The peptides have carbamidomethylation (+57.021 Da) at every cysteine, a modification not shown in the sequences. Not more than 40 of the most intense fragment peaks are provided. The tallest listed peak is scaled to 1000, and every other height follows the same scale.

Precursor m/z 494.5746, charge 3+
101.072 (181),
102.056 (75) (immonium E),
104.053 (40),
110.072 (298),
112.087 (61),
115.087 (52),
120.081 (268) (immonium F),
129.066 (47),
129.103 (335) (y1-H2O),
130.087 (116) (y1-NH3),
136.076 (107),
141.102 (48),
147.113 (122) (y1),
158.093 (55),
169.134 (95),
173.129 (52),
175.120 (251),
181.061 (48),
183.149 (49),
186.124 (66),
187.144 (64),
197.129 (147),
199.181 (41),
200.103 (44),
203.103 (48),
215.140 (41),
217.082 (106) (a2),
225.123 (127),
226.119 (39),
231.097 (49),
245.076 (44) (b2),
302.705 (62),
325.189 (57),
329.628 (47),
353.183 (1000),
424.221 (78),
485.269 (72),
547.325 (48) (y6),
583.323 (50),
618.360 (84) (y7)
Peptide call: DETEEFIAGSAGKK
Conf.: 90%
Alternatives: none
Molecular formula: C63H100N16O25
Monoisotopic mass: 1480.7046 Da
Mass error: -1.7 ppm
Matched intensity: 26%
Bonds covered: 4 of 13
Protein: Hyaluronan/mRNA-binding protein domain-containing protein (NCU00225, Q7RZY6)
Position in protein: 223-236
Taxon: Neurospora crassa
Neutral mass: 1480.702 Da

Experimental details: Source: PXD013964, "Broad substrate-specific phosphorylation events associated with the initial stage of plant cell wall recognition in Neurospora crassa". The sample derives from Neurospora crassa. Recorded for this sample: strain: FGSC 2489; genotype: wild type; medium: Vogel's salts, pre-grown on 2% sucrose; treatment: glucomannodextrins; dose: 2 mM; time: 2 minute; extract: IMAC phosphopeptide enrichment. Protein digestion was performed with trypsin. The experiment used Q Exactive as its mass spectrometer.